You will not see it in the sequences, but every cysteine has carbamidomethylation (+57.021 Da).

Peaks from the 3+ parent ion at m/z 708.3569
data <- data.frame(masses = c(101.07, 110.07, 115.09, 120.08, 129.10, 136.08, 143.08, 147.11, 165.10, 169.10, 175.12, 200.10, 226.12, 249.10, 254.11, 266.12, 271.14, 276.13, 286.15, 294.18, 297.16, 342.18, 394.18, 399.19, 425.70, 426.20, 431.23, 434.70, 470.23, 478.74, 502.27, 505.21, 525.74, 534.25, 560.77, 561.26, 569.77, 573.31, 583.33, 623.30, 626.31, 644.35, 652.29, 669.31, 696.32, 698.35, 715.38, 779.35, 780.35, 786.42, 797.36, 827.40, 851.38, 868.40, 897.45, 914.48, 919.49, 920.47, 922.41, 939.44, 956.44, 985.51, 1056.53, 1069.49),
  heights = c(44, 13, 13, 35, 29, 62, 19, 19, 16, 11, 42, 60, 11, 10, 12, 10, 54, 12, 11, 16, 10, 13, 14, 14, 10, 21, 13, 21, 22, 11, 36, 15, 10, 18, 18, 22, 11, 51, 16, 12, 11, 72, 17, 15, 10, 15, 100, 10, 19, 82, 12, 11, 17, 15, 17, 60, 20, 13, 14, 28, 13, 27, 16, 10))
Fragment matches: {"175.12": "y1", "431.23": "y3", "502.27": "y4", "573.31": "y5", "644.35": "y6", "715.38": "y7", "786.42": "y8", "914.48": "y9", "985.51": "y10", "266.12": "b2", "394.18": "b3", "669.31": "b5", "797.36": "b6", "399.19": "b6 2+", "868.40": "b7", "434.70": "b7 2+", "939.44": "b8", "470.23": "b8 2+", "534.25": "b9 2+", "569.77": "b10 2+", "286.15": "y2-NH3", "698.35": "y7-NH3", "897.45": "y9-NH3", "249.10": "b2-NH3", "505.21": "b4-NH3", "652.29": "b5-NH3", "779.35": "b6-H2O", "780.35": "b6-NH3", "851.38": "b7-NH3", "425.70": "b7-H2O 2+", "426.20": "b7-NH3 2+", "922.41": "b8-NH3", "525.74": "b9-NH3 2+", "560.77": "b10-H2O 2+", "561.26": "b10-NH3 2+", "696.32": "b13-NH3 2+", "101.07": "a1", "115.09": "int AA-CO", "143.08": "int AA", "200.10": "int QA", "271.14": "int QAA", "276.13": "int QF", "342.18": "int AAQA", "110.07": "H immonium", "120.08": "F immonium"}
Match: QHQQFQAAQAAQAAAAAQQR [near certain, 99%]
Mods: none
Chemical formula: C88H139N33O29
Error: +3.4 ppm
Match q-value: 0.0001
Protein match: Signal recognition particle sec65 subunit (NCU03485, Q1K4M2)
Location: 67-86
Neutral mass: 2122.049 Da
Order taken from the database: Q1-H2, Q4-F5

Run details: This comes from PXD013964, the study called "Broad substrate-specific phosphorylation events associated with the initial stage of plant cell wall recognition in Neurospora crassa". Species sampled: Neurospora crassa. Recorded for this sample: strain: FGSC 2489; genotype: wild type; medium: Vogel's salts, pre-grown on 2% sucrose; treatment: glucomannodextrins; dose: 2 mM; time: 2 minute. The proteins had been digested by trypsin. MS used: Q Exactive.